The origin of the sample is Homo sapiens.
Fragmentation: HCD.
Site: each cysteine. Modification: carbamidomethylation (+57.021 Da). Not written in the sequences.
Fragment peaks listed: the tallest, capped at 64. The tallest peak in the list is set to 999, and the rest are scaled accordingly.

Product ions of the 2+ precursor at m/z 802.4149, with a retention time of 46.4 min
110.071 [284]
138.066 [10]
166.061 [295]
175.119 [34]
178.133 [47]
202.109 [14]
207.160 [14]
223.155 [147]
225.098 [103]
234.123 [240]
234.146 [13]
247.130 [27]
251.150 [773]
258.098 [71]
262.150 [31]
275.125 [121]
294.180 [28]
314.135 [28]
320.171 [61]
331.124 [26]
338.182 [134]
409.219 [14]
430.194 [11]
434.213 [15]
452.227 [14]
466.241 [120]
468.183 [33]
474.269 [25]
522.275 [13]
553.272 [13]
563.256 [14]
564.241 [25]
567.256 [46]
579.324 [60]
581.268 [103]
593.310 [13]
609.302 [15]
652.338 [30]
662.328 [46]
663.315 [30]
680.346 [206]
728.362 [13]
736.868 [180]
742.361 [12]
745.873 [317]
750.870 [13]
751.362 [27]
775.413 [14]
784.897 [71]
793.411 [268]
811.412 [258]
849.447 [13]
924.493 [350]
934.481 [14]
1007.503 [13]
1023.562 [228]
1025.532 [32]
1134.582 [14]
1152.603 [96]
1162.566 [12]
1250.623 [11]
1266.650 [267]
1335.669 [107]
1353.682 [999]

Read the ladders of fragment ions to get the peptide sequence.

Precursor record: m/z 802.4149 | charge 2+ | neutral mass 1602.815 Da.

y ladder as read from the C-terminus, with water plus a proton (19.018) as the base:
y1 175.119: +156.101 = R
y2 262.150: +87.031 = S
y3 409.219: +147.069 = F
y4 466.241: +57.022 = G
y5 579.324: +113.083 = L/I
y7 811.412: +232.088 = a gap that fits M + T (order open)
y8 924.493: +113.081 = L/I
y9 1023.562: +99.069 = V
y10 1152.603: +129.041 = E
y11 1266.650: +114.047 = N
y12 1353.682: +87.032 = S
Between the last y ion and the whole peptide (MH+): 250.14 = a gap that fits H + L/I (order open)

From a start of one proton (1.007), the b ions read from the N-terminal end:
b2 251.150: +250.143 = a gap that fits H + L/I (order open)
b3 338.182: +87.032 = S
b4 452.227: +114.045 = N
b5 581.268: +129.041 = E

From these steps alone: [gap 250.143]SNEVL[gap 232.088]LGFSR. L stands for leucine or isoleucine, which have the same mass.

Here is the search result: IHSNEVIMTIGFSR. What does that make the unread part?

Gap 250.143 -> IH (250.143)
Gap 232.088 -> MT (232.088)
Peptide mass: 1602.819 Da (calculated).

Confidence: 99%
Peaks accounted for:
- 110.071: imm(H)
- 175.119: y1
- 223.155: a2
- 225.098: internal HS
- 251.150: b2
- 262.150: y2
- 320.171: b3-H2O
- 331.124: internal SNE
- 338.182: b3
- 409.219: y3
- 430.194: internal SNEV
- 434.213: b4-H2O
- 452.227: b4
- 466.241: y4
- 468.183: internal HSNE
- 553.272: a5
- 563.256: b5-H2O
- 564.241: b5-NH3
- 579.324: y5
- 581.268: b5
- 662.328: b6-H2O
- 663.315: b6-NH3
- 736.868: y13-H2O²⁺
- 745.873: y13²⁺
- 775.413: b7-H2O
- 811.412: y7
- 924.493: y8
- 1007.503: b9-H2O
- 1023.562: y9
- 1152.603: y10
- 1266.650: y11
- 1335.669: y12-H2O
- 1353.682: y12